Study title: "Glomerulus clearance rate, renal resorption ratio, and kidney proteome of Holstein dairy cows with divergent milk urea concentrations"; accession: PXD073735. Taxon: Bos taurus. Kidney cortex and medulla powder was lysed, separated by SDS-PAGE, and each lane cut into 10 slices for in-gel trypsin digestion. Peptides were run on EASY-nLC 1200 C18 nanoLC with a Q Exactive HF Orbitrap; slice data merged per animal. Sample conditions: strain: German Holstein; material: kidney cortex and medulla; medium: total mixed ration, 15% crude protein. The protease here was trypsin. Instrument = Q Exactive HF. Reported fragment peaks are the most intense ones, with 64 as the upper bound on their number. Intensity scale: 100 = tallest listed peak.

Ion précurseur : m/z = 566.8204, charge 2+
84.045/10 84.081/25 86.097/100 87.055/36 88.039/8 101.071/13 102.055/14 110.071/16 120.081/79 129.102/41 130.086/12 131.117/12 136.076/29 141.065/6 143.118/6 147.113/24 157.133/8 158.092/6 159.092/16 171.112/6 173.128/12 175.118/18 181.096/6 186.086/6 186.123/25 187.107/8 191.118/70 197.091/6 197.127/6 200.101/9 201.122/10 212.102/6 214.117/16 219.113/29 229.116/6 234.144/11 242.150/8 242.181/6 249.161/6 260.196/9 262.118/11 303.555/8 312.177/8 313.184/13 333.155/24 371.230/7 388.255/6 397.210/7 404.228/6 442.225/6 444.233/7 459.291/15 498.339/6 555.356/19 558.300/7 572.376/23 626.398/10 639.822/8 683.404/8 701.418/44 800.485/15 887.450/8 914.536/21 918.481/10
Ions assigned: 147.11 [y1 +K], 260.20 [y2 +I], 388.26 [y3 +Q], 459.29 [y4 +A], 572.38 [y5 +L], 701.42 [y6 +E], 800.49 [y7 +V], 914.54 [y8 +N], 219.11 [b2 +AF], 333.16 [b3 +N], 129.10 [y1-H2O], 130.09 [y1-NH3], 371.23 [y3-NH3], 683.40 [y6-H2O], 191.12 [a2], 186.12 [int(NV-CO)], 200.10 [int(AQ)], 201.12 [int(VE-CO)], 214.12 [int(NV)], 229.12 [int(VE)], 242.15 [int(QI)], 262.12 [int(FN)], 313.18 [int(LAQ)], 84.05 [Imm-E-H2O], 84.08 [Imm-K-NH3], 86.10 [Imm-L/I], 87.06 [Imm-N], 101.07 [Imm-Q], 102.06 [Imm-E], 120.08 [Imm-F]
First choice: AFNVELAQIK
Match confidence: 99%
Not ruled out: n/a
Molecular formula: C52H85N13O15
Theoretical neutral mass: 1131.6288 Da
Mass error: -2.3 ppm
Explained intensity: 70%
Backbone bonds with an ion: 8 of 9
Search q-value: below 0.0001
Protein match: NADH dehydrogenase (ubiquinone) complex I, assembly factor 6 (NDUFAF6, A7YVD7)
Observed mass: 1131.626 Da
Order not fixed by the main ion series: A1-F2